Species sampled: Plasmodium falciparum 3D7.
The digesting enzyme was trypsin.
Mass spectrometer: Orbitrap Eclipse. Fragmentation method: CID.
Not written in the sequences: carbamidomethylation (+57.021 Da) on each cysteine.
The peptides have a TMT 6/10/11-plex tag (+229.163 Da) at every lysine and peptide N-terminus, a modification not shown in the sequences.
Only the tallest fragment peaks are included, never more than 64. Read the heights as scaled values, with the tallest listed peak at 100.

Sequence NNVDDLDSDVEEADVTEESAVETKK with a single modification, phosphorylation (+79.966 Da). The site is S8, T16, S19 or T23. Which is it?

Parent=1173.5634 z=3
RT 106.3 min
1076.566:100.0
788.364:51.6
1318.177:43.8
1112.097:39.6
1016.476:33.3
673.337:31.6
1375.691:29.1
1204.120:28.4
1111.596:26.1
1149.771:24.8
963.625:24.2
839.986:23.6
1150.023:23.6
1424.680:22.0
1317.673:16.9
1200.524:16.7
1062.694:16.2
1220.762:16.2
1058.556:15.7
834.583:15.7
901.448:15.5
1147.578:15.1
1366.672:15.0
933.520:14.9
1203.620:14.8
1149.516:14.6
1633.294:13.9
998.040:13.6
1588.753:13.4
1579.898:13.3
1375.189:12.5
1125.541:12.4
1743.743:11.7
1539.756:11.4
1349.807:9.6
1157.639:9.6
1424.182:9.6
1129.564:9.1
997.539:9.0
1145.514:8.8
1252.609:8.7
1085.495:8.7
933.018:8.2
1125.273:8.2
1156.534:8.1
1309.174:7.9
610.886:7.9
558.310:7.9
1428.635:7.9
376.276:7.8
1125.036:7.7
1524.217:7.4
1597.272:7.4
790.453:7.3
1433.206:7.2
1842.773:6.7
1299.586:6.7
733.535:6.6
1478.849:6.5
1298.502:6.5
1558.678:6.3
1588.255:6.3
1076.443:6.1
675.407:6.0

The ions y11^2 at 839.986, y16^2 at 1111.596 and y10 at 1579.898 fit S8 and not T16. There is a fit between y11^2 at 839.986, y16^2 at 1111.596 and y7 at 1220.762 and S8, and none between y11^2 at 839.986, y16^2 at 1111.596 and y7 at 1220.762 and S19. Modification at S8 explains y11^2 at 839.986, y4 at 963.625 and y16^2 at 1111.596; modification at T23 does not. Site assignment: S8 (NNVDDLDS[Phospho]DVEEADVTEESAVETKK).

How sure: near certain, 99%
Marked peaks:
y1: 376.276
y2: 733.535
y3: 834.583
y4: 963.625
y5: 1062.694
y7: 1220.762
y7^2: 610.886
y8: 1349.807
y8^2: 675.407
y9: 1478.849
y10: 1579.898
y10^2: 790.453
y11^2: 839.986
y13^2: 933.018
y14^2: 997.539
y16^2: 1111.596
y18^2: 1252.609
y20^2: 1366.672
y21^2: 1424.182
y24^2: 1588.255
y18-H3PO4^2: 1203.620
y20-H3PO4^2: 1317.673
y21-H3PO4^2: 1375.189
y13^2 iso1: 933.520
y14^2 iso1: 998.040
y16^2 iso1: 1112.097
y18-H3PO4^2 iso1: 1204.120
y20-H3PO4^2 iso1: 1318.177
y21-H3PO4^2 iso1: 1375.691
y21^2 iso1: 1424.680
y24^2 iso1: 1588.753